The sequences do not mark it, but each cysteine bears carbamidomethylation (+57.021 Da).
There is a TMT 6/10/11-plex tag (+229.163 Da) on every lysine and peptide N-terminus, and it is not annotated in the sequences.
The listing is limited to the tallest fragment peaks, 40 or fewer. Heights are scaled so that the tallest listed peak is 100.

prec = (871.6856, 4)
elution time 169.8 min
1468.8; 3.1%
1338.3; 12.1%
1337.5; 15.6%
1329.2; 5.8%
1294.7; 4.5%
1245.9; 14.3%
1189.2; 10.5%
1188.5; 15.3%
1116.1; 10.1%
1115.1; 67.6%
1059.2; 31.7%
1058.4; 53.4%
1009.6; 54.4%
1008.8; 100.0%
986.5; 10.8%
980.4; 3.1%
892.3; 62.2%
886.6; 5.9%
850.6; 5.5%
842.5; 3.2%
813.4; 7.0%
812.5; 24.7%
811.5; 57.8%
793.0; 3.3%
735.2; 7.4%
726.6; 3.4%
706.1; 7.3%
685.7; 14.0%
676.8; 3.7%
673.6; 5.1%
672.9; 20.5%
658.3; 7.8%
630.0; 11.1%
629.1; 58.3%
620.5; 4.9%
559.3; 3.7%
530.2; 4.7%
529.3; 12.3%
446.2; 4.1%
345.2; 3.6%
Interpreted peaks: 345.2 -> b1, 529.3 -> b3, 530.2 -> b3 isotope, 629.1 -> y6, 630.0 -> y6 isotope, 658.3 -> y11++, 672.9 -> y17+++, 685.7 -> b11++, 811.5 -> b6, 812.5 -> b6 isotope, 886.6 -> y15++, 980.4 -> y9-NH3, 1008.8 -> y17++, 1058.4 -> y18++, 1188.5 -> y20++, 1337.5 -> y23++, 1468.8 -> b12
Best match: DPSPGQPSNFIVPFQEQAW[Trp->Kynurenin]QRPDGQPATR, very low, 35%
Neutral mass: 3482.713 Da

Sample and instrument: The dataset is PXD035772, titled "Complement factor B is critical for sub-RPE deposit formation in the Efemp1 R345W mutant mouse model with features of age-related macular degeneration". This one is from Mus musculus. The peptides come from proteins digested with trypsin. The peptide ions were fragmented by CID; the mass spectrometer was Orbitrap Fusion Lumos. MS2 resolution: low (0.5 m/z tolerance).